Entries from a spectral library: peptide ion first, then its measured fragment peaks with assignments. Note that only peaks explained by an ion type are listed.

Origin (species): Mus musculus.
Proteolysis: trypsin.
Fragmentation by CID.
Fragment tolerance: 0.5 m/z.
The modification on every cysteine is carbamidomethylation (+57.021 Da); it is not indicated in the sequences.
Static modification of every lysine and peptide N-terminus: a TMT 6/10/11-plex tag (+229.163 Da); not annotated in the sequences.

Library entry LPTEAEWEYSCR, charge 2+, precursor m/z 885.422
[
1427.7: 999 "y11"
870.7: 987 "b6"
615.5: 731 "y9++"
343.3: 652 "b1"
871.6: 590 "b6 M+1"
585.3: 505 "y4"
900.5: 396 "y6"
1100.6: 394 "y8"
315.3: 346 "a1"
1185.8: 283 "b8"
1596.0: 282 "b11"
670.4: 269 "b4"
901.5: 266 "y6 M+1"
]
Certainty: 0.99